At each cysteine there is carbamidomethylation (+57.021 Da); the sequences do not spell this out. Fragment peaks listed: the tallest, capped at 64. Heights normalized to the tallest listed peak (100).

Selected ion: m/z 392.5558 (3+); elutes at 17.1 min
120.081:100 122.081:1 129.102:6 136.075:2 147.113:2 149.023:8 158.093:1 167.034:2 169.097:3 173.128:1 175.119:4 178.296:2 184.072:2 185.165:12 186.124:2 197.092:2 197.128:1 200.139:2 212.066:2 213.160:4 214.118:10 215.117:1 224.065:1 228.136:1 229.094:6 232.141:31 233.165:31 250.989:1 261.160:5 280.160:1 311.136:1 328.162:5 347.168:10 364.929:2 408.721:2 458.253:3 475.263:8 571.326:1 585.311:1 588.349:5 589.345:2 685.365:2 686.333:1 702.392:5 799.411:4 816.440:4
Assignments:
- Imm-F, 120.081
- y1-NH3, 158.093
- y1, 175.119
- internal IV-CO, 185.165
- internal VN-CO, 186.124
- internal NL-CO, 200.139
- internal IV, 213.160
- internal VN, 214.118
- y2-NH3, 215.117
- internal NL, 228.136
- internal NN, 229.094
- y2, 232.141
- a2, 233.165
- b2, 261.160
- internal VNN, 328.162
- y3, 347.168
- y7²⁺, 408.721
- y8²⁺, 458.253
- y4, 475.263
- y5-NH3, 571.326
- y5, 588.349
- y6-NH3, 685.365
- y6, 702.392
- y7-NH3, 799.411
- y7, 816.440
Possible peptides:
1) FIVNNLKDGR - 99%
Modifications: none | Elemental formula: C52H86N16O15 | Theoretical neutral mass: 1174.6459 Da | Mass error: -0.2 ppm | Matched intensity: 85% | Cleavages seen: 8 of 9 | Observed mass: 1174.646 Da | Residues whose order the peaks leave open: F1-I2

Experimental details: The specimen is from Xenopus laevis. Replicating chromatin from Xenopus laevis egg extract was isolated in mid S-phase to test the role of DONSON in DNA replication. Extract was immunodepleted with control IgG or DONSON antibodies, and the chromatin proteome was analysed by mass spectrometry after gel fractionation. Digestion was done with trypsin. The spectra were recorded on Orbitrap Fusion Lumos.